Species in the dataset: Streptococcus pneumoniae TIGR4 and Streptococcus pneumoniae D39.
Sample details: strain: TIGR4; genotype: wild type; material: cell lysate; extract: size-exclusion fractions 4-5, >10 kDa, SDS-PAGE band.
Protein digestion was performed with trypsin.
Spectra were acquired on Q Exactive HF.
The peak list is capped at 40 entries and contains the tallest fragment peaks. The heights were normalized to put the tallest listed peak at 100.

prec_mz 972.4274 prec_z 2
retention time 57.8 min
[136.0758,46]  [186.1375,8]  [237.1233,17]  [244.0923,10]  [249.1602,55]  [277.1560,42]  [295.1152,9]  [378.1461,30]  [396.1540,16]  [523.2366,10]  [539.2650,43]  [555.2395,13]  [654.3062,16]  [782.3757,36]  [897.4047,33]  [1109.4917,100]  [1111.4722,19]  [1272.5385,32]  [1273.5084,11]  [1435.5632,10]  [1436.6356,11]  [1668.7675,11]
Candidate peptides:
- LYMTYYPDDKDSYNR | 0.90
Formula: C87H122N20O29S
Monoisotopic mass: 1942.8407 Da
Share of listed intensity explained: 72%
Bonds covered: 6 of 14
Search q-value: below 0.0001
Protein: Alanine--tRNA ligase (alaS, Q04JW5)
Location: 125-139
Assigned peaks:
539.2650  y4
782.3757  y6
897.4047  y7
1109.4917  y9
555.2395  y9^2
1272.5385  y10
277.1560  b2
654.3062  b5-H2O
249.1602  a2
136.0758  imm Y